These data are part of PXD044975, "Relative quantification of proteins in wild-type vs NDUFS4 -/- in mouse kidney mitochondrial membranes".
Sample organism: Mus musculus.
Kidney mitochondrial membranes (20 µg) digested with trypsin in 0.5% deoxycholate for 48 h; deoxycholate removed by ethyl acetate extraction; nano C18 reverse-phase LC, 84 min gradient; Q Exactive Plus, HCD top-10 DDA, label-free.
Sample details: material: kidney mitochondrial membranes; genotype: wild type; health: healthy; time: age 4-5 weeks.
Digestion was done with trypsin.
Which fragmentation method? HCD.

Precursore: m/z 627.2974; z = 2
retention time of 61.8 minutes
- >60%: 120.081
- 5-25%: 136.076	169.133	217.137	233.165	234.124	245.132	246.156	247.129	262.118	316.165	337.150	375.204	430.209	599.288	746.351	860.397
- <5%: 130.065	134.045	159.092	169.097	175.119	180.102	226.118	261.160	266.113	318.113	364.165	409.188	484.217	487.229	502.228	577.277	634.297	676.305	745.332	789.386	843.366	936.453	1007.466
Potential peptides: {"IMEGPAFNFLD": "firm"}
PTMs: none
Theoretical neutral mass: 1252.5798 Da
Intensity explained: 74%
Bond coverage: 6 of 10
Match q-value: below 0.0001
Protein: Pyruvate dehydrogenase E1 component subunit beta, mitochondrial (Pdhb, Q9D051)
Position in protein: 309-319
Measured neutral mass: 1252.580 Da
Residues whose order the peaks leave open: I1-M2, E3-A6
Peak labels:
120.081,imm. F
134.045,y1
169.097,int. PA
217.137,a2
226.118,int. GPA
233.165,int. FL-CO
234.124,int. FN-CO
245.132,b2
247.129,y2
261.160,int. FL
262.118,int. FN
316.165,int. PAF
318.113,int. MEG
375.204,int. NFL
409.188,int. FNF
430.209,int. PAFN
577.277,int. PAFNF
599.288,b6
746.351,b7
843.366,b8-NH3
860.397,b8
1007.466,b9